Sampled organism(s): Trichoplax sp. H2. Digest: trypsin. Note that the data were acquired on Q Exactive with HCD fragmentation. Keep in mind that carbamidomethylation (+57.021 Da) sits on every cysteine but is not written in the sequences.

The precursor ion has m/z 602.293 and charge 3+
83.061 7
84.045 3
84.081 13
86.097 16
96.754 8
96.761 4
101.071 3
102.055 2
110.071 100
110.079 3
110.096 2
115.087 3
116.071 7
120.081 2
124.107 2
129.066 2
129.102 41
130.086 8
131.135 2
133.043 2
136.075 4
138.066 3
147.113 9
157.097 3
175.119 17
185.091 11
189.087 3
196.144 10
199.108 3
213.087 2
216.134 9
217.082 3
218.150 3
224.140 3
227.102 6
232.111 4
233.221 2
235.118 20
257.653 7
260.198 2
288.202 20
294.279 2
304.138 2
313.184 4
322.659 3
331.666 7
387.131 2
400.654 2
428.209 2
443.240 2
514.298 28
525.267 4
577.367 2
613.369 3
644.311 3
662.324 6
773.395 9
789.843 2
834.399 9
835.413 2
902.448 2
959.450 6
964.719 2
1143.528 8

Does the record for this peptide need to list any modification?
No, none.

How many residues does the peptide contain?
Its length is 16 residues.

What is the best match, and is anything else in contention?
HPSKPDPSGECVPEIR 0.99

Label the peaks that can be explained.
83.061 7 ?
84.045 3 imm(E-H2O)
84.081 13 imm(K-NH3)
86.097 16 imm(L/I)
96.754 8 ?
96.761 4 ?
101.071 3 ?
102.055 2 imm(E)
110.071 100 imm(H)
110.079 3 ?
110.096 2 ?
115.087 3 ?
116.071 7 ?
120.081 2 ?
124.107 2 ?
129.066 2 ?
129.102 41 ?
130.086 8 ?
131.135 2 ?
133.043 2 imm(C(cam))
136.075 4 ?
138.066 3 ?
147.113 9 ?
157.097 3 PS-CO internal
175.119 17 y1
185.091 11 PS internal
189.087 3 ?
196.144 10 ?
199.108 3 PE-CO internal
213.087 2 PD internal
216.134 9 SK internal
217.082 3 ?
218.150 3 ?
224.140 3 ?
227.102 6 PE internal
232.111 4 ?
233.221 2 ?
235.118 20 b2
257.653 7 y4^2+
260.198 2 ?
288.202 20 y2
294.279 2 ?
304.138 2 b3-H2O
313.184 4 PSK internal
322.659 3 b6-H2O^2+
331.666 7 b6^2+
387.131 2 ?
400.654 2 ?
428.209 2 SKPD internal
443.240 2 ?
514.298 28 y4
525.267 4 PSKPD internal
577.367 2 ?
613.369 3 y5
644.311 3 b6-H2O
662.324 6 b6
773.395 9 y6
789.843 2 ?
834.399 9 y15^2+
835.413 2 ?
902.448 2 y7
959.450 6 y8
964.719 2 ?
1143.528 8 y10